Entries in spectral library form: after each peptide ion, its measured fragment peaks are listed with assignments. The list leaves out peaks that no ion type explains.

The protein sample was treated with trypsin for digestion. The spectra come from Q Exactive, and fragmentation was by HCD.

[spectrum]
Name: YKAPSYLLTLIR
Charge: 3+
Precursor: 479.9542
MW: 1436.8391
mass, RA, assignment
136.076, 86, imm Y
158.093, 14, y1-NH3
175.119, 38, y1
288.203, 24, y2
401.287, 28, y3
502.335, 100, y4
547.287, 8, b5
597.413, 11, y5-H2O
615.419, 71, y5
692.339, 7, b6-H2O
710.352, 34, b6
728.506, 11, y6
823.434, 22, b7
How sure: 0.98

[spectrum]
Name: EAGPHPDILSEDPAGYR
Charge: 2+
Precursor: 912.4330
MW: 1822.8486
mass, RA, assignment
136.076, 12, imm Y
175.119, 16, y1
201.122, 6, internal-LS
258.107, 7, b3
464.224, 9, a5
474.211, 12, b5-H2O
492.219, 27, b5
563.293, 100, y5
704.289, 8, b7
783.872, 8, y14 2+
812.396, 18, y15 2+
847.908, 9, y16 2+
894.401, 14, y8
903.425, 90, precursor-H2O 2+
1120.551, 6, y10
1243.549, 16, b12-H2O
1261.568, 42, b12
1332.641, 37, y12
How sure: 0.99

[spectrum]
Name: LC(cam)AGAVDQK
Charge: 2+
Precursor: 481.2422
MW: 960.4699
mass, RA, assignment
72.082, 8, imm V
84.081, 10, imm K-NH3
86.097, 48, imm L/I
129.102, 100, y1-H2O
130.086, 1, y1-NH3
147.113, 5, y1
246.126, 3, a2
258.145, 4, y2-NH3
274.122, 5, b2
275.171, 4, y2
617.319, 6, y6
688.361, 8, y7
848.399, 1, y8
How sure: 0.99

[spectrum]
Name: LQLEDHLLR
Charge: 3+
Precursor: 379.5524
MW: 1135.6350
mass, RA, assignment
84.045, 3, imm E-H2O
86.097, 100, imm L/I
101.071, 2, imm Q
102.055, 3, imm E
110.072, 5, imm H
158.092, 2, y1-NH3
175.119, 15, y1
214.155, 4, a2
215.138, 8, internal-LE-CO
225.123, 6, b2-NH3
242.150, 8, b2
243.133, 5, internal-LE
269.676, 7, y4 2+
288.202, 11, y2
327.190, 10, y5 2+
382.704, 8, y6-H2O 2+
391.713, 6, y6 2+
401.286, 11, y3
439.247, 2, y7-H2O 2+
448.252, 27, y7 2+
503.276, 15, y8-H2O 2+
503.770, 35, y8-NH3 2+
538.345, 10, y4
653.371, 14, y5
782.413, 10, y6
How sure: 0.99

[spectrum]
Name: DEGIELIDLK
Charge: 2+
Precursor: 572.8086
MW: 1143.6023
mass, RA, assignment
84.045, 11, imm E-H2O
84.081, 10, imm K-NH3
86.097, 100, imm L/I
88.040, 7, a1
102.055, 12, imm E
129.102, 18, y1-H2O
130.087, 6, y1-NH3
143.118, 22, internal-GI-CO
147.113, 13, y1
159.076, 3, internal-EG-CO
171.113, 7, internal-GI
187.071, 4, internal-EG
201.123, 12, internal-ID-CO
215.139, 4, internal-IE-CO
217.082, 58, a2
229.118, 5, internal-ID
243.133, 6, internal-IE
245.076, 44, b2
260.197, 20, y2
300.154, 6, internal-EGI
302.098, 45, b3
342.200, 6, internal-LID
375.224, 14, y3
387.188, 8, a4
413.241, 5, internal-GIEL
415.182, 4, b4
471.248, 6, internal-ELID
488.306, 10, y4
601.390, 13, y5
730.435, 36, y6
843.521, 5, y7
900.540, 36, y8
How sure: 0.99